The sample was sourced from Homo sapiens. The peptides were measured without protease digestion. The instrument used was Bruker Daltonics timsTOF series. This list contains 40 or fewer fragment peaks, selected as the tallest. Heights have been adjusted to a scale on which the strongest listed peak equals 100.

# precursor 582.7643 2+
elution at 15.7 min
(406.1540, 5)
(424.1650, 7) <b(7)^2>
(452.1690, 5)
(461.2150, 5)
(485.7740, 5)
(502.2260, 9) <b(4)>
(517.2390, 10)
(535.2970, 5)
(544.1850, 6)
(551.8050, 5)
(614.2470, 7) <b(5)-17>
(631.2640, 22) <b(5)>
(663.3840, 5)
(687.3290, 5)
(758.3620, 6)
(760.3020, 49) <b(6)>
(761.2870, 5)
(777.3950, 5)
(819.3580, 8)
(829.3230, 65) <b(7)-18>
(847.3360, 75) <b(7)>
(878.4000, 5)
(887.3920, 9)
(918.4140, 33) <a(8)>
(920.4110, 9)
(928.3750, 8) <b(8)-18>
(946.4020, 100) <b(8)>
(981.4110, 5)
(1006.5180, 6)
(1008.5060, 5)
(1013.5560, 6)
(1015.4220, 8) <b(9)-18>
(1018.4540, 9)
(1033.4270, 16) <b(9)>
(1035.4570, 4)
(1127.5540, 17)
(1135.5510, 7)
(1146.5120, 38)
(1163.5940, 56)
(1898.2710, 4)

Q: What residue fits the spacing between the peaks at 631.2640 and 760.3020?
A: The observed gap, 129.0380, agrees with the residue mass of glutamate (E), 129.0426.

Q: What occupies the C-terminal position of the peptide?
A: The residue is leucine or isoleucine (L/I).

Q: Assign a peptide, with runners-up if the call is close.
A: RESEEESVSL - confident, 99%

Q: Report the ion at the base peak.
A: The ion observed at m/z 946.4020 is b(8). It represents the first 8 residues (RESEEESV), charge 1+.

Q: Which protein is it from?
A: Histone demethylase UTY (UTY, O14607), residues 29 to 38.

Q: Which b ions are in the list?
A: b4, b5, b6, b7, b8 and b9.